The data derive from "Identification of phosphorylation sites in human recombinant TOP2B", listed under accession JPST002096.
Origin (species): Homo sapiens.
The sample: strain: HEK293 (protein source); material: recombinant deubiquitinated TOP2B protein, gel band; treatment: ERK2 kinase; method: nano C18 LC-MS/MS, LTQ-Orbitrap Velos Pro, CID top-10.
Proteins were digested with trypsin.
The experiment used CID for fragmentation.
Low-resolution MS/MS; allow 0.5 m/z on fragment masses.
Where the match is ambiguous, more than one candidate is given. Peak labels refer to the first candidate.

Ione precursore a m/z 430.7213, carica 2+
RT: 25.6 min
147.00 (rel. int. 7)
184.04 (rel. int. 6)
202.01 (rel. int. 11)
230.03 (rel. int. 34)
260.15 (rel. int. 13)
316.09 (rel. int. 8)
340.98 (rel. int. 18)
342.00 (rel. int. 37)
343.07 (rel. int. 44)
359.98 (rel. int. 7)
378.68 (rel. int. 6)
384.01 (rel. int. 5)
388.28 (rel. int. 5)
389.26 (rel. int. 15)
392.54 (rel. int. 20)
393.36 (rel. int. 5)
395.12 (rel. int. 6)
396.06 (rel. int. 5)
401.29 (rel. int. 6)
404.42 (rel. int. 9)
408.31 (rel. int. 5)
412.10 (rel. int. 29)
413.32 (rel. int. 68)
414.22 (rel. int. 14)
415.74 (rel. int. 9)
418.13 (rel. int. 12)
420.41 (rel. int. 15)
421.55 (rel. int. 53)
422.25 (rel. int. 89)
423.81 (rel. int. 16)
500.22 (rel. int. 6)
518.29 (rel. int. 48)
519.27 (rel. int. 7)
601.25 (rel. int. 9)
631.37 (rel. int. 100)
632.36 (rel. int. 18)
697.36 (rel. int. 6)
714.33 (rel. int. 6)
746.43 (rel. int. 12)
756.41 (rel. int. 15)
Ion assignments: {"y1": 147.00, "a2": 202.01, "b2": 230.03, "y2": 260.15, "y5^2+": 316.09, "b3": 343.07, "y3": 389.26, "precursor-H2O^2+": 421.55, "y4-H2O": 500.22, "y4": 518.29, "y4 M+1": 519.27, "b5": 601.25, "y5": 631.37, "y5 M+1": 632.36, "b6-NH3": 697.36, "b6": 714.33, "y6": 746.43}
Match: NDLEELK (prob. 99%)
PTMs: none; Molecular formula: C36H61N9O15; Monoisotopic mass: 859.4287 Da; Matched intensity: 49%; Source protein: DNA topoisomerase 2-beta (TOP2B, Q02880); Residues: 1390-1396; Species: Homo sapiens; Precursor neutral mass: 859.428 Da; Residues whose order the peaks leave open: none